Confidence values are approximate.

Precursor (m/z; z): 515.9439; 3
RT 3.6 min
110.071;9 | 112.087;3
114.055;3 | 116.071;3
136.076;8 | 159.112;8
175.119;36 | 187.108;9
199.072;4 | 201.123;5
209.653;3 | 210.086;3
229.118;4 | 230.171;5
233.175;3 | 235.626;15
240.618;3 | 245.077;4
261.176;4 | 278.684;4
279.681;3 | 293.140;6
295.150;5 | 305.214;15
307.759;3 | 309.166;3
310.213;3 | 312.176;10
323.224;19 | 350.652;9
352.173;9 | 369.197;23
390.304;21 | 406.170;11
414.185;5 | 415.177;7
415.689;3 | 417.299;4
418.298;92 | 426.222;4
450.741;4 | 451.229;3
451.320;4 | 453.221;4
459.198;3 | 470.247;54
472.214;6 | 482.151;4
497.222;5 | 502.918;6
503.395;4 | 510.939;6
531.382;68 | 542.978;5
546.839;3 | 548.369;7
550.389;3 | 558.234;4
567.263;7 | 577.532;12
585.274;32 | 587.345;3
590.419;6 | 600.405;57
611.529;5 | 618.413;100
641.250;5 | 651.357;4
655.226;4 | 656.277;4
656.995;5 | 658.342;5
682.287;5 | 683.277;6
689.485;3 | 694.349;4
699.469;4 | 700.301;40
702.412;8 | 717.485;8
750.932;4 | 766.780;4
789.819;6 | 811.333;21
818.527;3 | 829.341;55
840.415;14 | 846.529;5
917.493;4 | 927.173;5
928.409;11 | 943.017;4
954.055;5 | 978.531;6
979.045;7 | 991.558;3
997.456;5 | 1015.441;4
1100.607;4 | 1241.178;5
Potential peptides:
1. (+304.21)-ILSVEDDTGHR | 0.99
Modifications: a TMTpro tag on the N-terminus
Elemental formula: C59[13C]7H109N17[15N]2O23
Monoisotopic mass: 1544.8119 Da
Mass error: -1.3 ppm
Cleavages seen: 10 of 10
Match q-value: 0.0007
Protein: Stalled ribosome sensor GCN1 (GCN1, Q92616)
Residues: 2140-2150
Species: Homo sapiens
Termini: one end was not made by the enzyme
Residues the ladder does not order: none
Matched peaks:
m/z 175.119: y1
m/z 312.176: y2
m/z 369.197: y3
m/z 470.247: y4
m/z 235.626: y4++
m/z 585.274: y5
m/z 293.140: y5++
m/z 700.301: y6
m/z 350.652: y6++
m/z 829.341: y7
m/z 415.177: y7++
m/z 928.409: y8
m/z 1015.441: y9
m/z 418.298: b1
m/z 531.382: b2
m/z 618.413: b3
m/z 717.485: b4
m/z 846.529: b5
m/z 295.150: y2-NH3
m/z 352.173: y3-NH3
m/z 453.221: y4-NH3
m/z 567.263: y5-H2O
m/z 682.287: y6-H2O
m/z 683.277: y6-NH3
m/z 811.333: y7-H2O
m/z 406.170: y7-H2O++
m/z 600.405: b3-H2O
m/z 699.469: b4-H2O
m/z 390.304: a1
m/z 590.419: a3
m/z 689.485: a4
m/z 818.527: a5
m/z 159.112: SV-CO internal
m/z 187.108: SV internal
m/z 201.123: LS internal
m/z 229.118: VE internal
m/z 245.077: ED internal
m/z 110.071: Imm-H
m/z 112.087: Imm-R-NH3
m/z 305.214: whole tag

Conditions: Source species: Homo sapiens. The protease here was trypsin. Data were collected with HCD fragmentation on Orbitrap Astral.